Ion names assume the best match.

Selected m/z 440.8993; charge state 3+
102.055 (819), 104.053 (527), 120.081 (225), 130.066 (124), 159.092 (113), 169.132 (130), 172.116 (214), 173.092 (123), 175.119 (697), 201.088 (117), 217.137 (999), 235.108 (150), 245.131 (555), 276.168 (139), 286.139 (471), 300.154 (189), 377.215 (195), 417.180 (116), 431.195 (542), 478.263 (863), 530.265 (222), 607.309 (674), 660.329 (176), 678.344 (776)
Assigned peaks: imm E (102.055); imm M (104.053); internal AE-CO (173.092); y1 (175.119); internal AE (201.088); a2 (217.137); b2 (245.131); y2 (276.168); internal ADV (286.139); internal IAD (300.154); y3 (377.215); b4 (431.195); y4 (478.263); b5 (530.265); y5 (607.309); y6-H2O (660.329); y6 (678.344)
Putative IDs:
* MIADVLAETTTR 0.99
Modifications: none; Chemical formula: C55H97N15O20S; Theoretical neutral mass: 1319.6755 Da; Precursor mass error: +0.4 ppm; Matched intensity: 88%; Protein match: Ribosome-recycling factor (frr, A0A4Y4B2C8); Position in protein: 1-12; Precursor neutral mass: 1319.676 Da

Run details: The biological material was derived from Microbacterium sp. Recorded for this sample: strain: HG3. Enzymatic digestion was performed using trypsin. The peptides were measured on Q Exactive HF.